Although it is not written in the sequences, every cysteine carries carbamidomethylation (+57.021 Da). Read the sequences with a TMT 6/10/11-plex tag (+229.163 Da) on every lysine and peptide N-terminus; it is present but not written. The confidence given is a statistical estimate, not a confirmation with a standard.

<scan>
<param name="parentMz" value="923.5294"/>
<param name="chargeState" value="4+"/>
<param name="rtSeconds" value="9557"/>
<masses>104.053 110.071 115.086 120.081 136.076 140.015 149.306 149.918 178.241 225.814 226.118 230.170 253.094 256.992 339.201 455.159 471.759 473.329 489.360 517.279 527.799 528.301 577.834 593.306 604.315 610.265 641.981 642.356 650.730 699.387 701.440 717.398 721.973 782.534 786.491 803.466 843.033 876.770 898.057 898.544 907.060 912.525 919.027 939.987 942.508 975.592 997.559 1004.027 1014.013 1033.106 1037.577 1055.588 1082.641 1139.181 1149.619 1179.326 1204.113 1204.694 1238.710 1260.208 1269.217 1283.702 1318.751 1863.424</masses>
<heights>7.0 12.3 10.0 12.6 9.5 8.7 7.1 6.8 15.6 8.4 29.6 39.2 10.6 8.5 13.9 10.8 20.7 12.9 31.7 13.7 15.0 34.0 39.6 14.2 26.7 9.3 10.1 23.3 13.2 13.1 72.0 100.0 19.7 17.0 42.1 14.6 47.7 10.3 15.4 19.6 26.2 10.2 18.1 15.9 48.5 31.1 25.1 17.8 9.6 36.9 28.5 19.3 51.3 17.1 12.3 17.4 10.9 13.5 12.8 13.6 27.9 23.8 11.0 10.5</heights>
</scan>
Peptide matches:
1. EASSLPQLVEMIVDHQIETGLLKPDLK - 99%
Modified residues: only the fixed ones
Calculated monoisotopic mass: 3690.0886 Da
Precursor mass error: -0.0 ppm
Intensity explained: 72%
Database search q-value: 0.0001
From protein: Anion exchange protein (SLC4A4, A0ABI7XV37)
Protein positions: 210-236
Organism: Felis catus
Measured neutral mass: 3690.088 Da
Order taken from the database: E1-S3, P6-Q7, T19-G20, L21-K23, P24-D25, L26-K27
Fragment matches:
  104.053 imm(M)
  110.071 imm(H)
  226.118 int. PQ
  230.170 tag ion
  253.094 int. DH
  339.201 int. LPQ
  489.360 y2
  517.279 b3
  604.315 b4
  650.730 y13 3+
  699.387 b5-H2O
  701.440 y4
  717.398 b5
  721.973 y9 2+
  786.491 y10 2+
  803.466 y17 3+
  843.033 y11 2+
  898.057 y12-H2O 2+
  898.544 y12-NH3 2+
  907.060 y12 2+
  919.027 parent-H2O 4+
  939.987 b15 2+
  942.508 b7
  975.592 y13 2+
  997.559 b23 3+
  1004.027 b16 2+
  1033.106 y14 2+
  1037.577 b8-H2O
  1055.588 b8
  1082.641 y15 2+
  1139.181 y16 2+
  1204.113 b20 2+
  1204.694 y17 2+
  1260.208 y18-H2O 2+
  1269.217 y18 2+
  1283.702 b10
  1318.751 y19 2+

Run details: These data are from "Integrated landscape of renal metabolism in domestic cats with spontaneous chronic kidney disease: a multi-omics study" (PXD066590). Organism(s): Felis catus. Sample details: material: kidney medulla. For digestion, trypsin was used. Acquisition instrument: Orbitrap Fusion Lumos.